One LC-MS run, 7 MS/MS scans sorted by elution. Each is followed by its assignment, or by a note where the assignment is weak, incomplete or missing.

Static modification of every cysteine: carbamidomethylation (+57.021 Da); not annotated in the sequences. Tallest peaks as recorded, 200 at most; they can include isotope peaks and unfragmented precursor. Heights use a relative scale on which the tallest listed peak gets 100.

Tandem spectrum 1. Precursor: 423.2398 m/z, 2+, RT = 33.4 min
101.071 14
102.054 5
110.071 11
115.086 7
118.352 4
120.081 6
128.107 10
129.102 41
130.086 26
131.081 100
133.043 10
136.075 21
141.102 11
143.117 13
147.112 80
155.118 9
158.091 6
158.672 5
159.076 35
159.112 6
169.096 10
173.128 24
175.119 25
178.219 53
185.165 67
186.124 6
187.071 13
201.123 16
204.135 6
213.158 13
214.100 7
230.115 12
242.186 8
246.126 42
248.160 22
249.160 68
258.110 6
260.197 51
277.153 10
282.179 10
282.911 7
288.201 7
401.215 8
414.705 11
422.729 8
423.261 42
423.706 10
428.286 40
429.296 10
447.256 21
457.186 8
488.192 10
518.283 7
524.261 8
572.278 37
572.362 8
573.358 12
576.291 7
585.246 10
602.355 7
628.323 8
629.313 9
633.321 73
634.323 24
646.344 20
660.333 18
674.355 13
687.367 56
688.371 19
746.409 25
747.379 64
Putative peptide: VLGEAQTK, high
Elemental formula: C36H64N10O13
Explained intensity: 29%
Bonds covered: 6 of 7
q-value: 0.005
Fragment assignments: 101.071 Q immonium, 102.054 E immonium, 129.102 y1-H2O+, 130.086 y1-NH3+, 147.112 y1+, 185.165 a2+, 213.158 b2+, 242.186 a3+, 248.160 y2+, 258.110 int(GEA), 447.256 y4+, 576.291 y5+, 633.321 y6+, 634.323 y6+ iso1, 746.409 y7+

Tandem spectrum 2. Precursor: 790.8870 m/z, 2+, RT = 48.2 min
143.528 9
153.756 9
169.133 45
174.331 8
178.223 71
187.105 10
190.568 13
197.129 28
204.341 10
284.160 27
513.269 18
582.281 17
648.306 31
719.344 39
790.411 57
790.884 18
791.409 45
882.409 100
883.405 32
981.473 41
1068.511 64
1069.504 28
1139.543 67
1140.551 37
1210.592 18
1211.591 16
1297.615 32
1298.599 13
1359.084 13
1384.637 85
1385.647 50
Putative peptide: unknown

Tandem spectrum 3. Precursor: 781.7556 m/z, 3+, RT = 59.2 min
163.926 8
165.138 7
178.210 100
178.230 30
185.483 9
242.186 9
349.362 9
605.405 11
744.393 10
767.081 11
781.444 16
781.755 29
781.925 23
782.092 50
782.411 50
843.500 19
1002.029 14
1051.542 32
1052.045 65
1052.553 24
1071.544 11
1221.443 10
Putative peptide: none found

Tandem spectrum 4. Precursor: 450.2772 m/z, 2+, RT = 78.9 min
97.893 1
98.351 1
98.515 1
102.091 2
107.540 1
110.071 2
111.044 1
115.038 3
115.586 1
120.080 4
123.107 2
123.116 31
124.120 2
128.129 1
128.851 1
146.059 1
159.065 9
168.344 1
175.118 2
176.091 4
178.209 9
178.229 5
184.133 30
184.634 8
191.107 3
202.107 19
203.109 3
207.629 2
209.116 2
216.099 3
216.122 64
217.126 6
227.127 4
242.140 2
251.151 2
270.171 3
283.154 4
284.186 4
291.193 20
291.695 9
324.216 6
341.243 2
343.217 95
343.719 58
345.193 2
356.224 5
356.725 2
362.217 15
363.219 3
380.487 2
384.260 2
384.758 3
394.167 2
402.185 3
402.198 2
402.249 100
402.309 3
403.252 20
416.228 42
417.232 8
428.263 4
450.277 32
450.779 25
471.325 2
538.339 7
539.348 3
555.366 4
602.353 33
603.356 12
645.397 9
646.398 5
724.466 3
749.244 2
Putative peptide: not identified

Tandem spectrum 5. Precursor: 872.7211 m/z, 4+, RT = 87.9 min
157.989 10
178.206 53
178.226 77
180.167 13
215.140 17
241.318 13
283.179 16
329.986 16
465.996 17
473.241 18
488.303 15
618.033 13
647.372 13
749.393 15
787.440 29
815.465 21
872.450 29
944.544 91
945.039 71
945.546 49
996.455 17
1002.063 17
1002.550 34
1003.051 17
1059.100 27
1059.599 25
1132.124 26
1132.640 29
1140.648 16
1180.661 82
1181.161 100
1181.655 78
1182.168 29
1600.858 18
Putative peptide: none found

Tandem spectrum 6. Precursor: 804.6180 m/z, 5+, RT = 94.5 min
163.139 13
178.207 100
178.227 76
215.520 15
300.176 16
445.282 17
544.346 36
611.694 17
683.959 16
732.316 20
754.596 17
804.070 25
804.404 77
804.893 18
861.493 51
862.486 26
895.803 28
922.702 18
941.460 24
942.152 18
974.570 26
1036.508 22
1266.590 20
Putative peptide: unknown

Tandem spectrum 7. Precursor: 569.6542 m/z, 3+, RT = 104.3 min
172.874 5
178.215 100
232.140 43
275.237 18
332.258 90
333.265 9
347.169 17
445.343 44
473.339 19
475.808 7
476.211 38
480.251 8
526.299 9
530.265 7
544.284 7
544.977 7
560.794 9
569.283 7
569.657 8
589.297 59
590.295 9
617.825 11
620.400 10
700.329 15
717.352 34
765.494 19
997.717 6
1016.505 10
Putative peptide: unassigned

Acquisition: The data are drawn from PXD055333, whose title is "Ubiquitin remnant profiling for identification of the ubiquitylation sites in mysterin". The sample is from Homo sapiens. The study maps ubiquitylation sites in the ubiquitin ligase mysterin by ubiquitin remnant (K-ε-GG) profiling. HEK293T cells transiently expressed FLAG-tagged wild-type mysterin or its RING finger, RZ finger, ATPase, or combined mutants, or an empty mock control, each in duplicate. HEK293T lysates trypsin-digested; K-ε-GG ubiquitin remnant peptides enriched (PTMScan kit); EASY-nLC 1200 C18 120-min gradient; Orbitrap Fusion Lumos DDA, HCD 30%. Sample details: strain: HEK293T; material: cells; genotype: mysterin RING finger and ATPase mutant (H4014N/K2426A/K2775A) overexpression; extract: K-ε-GG ubiquitin remnant peptide enrichment. The peptides result from digestion with trypsin. Instrument: Orbitrap Fusion Lumos, HCD.